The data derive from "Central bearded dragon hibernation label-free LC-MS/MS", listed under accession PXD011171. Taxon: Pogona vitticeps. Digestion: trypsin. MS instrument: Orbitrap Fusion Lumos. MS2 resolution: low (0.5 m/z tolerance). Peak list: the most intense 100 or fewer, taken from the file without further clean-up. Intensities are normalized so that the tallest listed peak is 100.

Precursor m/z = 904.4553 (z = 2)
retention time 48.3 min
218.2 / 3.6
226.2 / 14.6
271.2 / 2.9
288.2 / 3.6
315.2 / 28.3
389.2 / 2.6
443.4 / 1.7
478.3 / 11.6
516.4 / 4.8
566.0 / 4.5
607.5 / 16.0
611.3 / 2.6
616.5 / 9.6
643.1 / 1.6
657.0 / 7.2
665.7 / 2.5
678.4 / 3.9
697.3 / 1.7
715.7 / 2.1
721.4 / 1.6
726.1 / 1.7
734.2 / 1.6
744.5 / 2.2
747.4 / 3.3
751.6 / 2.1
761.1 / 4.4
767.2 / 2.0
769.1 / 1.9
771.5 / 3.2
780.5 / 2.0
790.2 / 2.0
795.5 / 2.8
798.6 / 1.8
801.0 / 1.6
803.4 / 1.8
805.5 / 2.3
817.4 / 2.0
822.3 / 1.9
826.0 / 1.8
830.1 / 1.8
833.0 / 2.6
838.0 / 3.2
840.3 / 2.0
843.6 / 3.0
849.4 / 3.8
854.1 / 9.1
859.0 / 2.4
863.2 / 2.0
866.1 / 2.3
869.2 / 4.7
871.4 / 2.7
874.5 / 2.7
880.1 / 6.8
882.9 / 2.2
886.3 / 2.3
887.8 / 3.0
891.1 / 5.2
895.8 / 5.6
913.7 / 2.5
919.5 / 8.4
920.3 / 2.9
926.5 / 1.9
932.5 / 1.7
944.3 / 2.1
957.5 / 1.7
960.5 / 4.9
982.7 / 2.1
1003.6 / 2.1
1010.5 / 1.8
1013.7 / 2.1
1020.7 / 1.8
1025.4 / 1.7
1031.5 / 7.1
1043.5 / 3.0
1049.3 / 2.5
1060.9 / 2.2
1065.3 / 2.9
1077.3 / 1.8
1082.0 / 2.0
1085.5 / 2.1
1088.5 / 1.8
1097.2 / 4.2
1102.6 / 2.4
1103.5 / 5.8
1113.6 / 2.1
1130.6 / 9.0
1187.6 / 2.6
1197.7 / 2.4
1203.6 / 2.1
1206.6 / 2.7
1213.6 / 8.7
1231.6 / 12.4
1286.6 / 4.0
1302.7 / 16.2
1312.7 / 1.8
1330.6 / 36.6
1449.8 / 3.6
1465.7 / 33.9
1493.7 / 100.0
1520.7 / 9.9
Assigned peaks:
m/z 218.2: y2 +KA
m/z 315.2: y3 +P
m/z 478.3: y4 +Y
m/z 678.4: y6 +TV
m/z 1197.7: y11
m/z 1520.7: y14 +PPE
m/z 288.2: b2 +MR
m/z 611.3: b5 +PPE
m/z 1031.5: b9
m/z 1130.6: b10 +V
m/z 1231.6: b11 +T
m/z 616.5: b11++
m/z 1330.6: b12 +V
m/z 1493.7: b13 +Y
m/z 271.2: b2-NH3
m/z 1213.6: b11-H2O
m/z 607.5: b11-H2O++
m/z 1102.6: a10
m/z 1203.6: a11
m/z 1302.7: a12
m/z 1465.7: a13
Plausible peptides:
1. MRPPEGYEAVTVYPKA: 0.99
Modifications: none | Chemical formula: C82H126N20O24S | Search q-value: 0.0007 | Protein match: PDZ and LIM domain protein 3 (PDLIM3, A0A6J0UD35) | Precursor neutral mass: 1806.896 Da | Residues whose order the peaks leave open: M1-R2, P3-E5, G6-A9, K15-A16